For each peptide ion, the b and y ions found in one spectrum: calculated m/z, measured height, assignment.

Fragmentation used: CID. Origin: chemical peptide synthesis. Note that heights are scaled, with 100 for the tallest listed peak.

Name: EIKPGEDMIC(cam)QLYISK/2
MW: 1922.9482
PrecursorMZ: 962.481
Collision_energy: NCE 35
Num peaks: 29
347.2289 2 y3+
510.2922 11 y4+
578.2986 2 y9++
623.3763 8 y5+
654.3457 4 b6+
700.3334 2 y11++
707.8389 2 b12++
751.4349 11 y6+
769.3727 8 b7+
777.3705 40 y13++
789.3705 4 b13++
841.4180 75 y14++
845.9126 4 b14++
889.4286 6 b15++
897.9601 96 y15++
900.4131 6 b8+
911.4655 11 y7+
1013.4972 2 b9+
1024.5496 8 y8+
1155.5901 21 y9+
1173.5278 2 b10+
1270.6171 11 y10+
1301.5864 2 b11+
1414.6705 6 b12+
1456.6810 4 y12+
1553.7339 100 y13+
1577.7339 4 b13+
1690.8179 8 b14+
1777.8500 2 b15+

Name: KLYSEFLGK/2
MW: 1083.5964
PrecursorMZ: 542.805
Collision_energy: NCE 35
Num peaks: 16
204.1343 7 y2+
242.1863 7 b2+
246.6445 3 b4++
317.2183 4 y3+
405.2496 4 b3+
464.2867 13 y4+
478.7580 3 y8++
492.2816 1 b4+
593.3293 4 y5+
621.3243 6 b5+
680.3614 24 y6+
768.3926 3 b6+
843.4247 100 y7+
881.4767 16 b7+
938.4982 9 b8+
956.5088 84 y8+

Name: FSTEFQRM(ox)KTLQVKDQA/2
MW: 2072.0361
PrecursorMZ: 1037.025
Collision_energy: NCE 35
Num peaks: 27
461.2354 14 y4+
560.3038 11 y5+
636.8057 1 b10++
688.3624 7 y6+
731.3958 1 y12++
740.3250 2 b6+
757.3770 4 b12++
801.4465 9 y7+
804.9299 7 y13++
806.9113 13 b13++
869.4512 3 y14++
870.9587 41 b14++
896.4261 68 b7+
902.4942 13 y8+
919.9751 48 y15++
928.4722 100 b15++
963.4911 2 y16++
992.5015 42 b16++
1043.4615 2 b8+
1171.5564 13 b9+
1177.6245 3 y10+
1272.6041 5 b10+
1333.7256 2 y11+
1385.6882 18 b11+
1461.7842 1 y12+
1513.7468 12 b12+
1612.8152 13 b13+